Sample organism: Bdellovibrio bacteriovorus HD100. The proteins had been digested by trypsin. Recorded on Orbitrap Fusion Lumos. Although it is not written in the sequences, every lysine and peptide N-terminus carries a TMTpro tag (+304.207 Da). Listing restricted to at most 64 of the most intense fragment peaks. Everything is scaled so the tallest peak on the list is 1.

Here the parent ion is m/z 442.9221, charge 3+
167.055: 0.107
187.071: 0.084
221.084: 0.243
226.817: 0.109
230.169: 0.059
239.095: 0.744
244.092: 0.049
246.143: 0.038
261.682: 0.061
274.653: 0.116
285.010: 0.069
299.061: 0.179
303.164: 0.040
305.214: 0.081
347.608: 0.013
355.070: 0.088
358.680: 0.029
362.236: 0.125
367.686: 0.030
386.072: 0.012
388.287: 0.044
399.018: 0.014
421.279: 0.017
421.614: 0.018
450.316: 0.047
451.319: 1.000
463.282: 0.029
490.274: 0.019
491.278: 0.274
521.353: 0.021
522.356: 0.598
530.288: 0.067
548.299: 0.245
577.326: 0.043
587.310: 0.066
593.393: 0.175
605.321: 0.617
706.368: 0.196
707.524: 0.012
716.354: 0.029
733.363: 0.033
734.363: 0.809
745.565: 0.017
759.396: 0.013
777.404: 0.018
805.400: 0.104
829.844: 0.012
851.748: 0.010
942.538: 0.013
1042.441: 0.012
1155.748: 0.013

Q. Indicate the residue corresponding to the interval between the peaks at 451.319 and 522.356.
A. The spacing comes out at 71.037. That corresponds to alanine (A), residue mass 71.037.

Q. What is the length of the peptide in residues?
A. Its length is 8 residues.

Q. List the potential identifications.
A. GEGGEAAK, probability 0.99

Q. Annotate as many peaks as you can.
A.
y1 451.319
y2 522.356
y2 2+ 261.682
y3 593.393
b1 362.236
b2 491.278
b3 548.299
b4 605.321
b5 734.363
b6 805.400
b3-H2O 530.288
b4-H2O 587.310
b5-H2O 716.354
a2 463.282
a4 577.326
a5 706.368
a6 777.404
int EG 187.071
int EGG 244.092
tag ion 305.214

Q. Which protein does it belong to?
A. Cytochrome c domain-containing protein (Bd1611, Q6MML6), residues 120 to 127.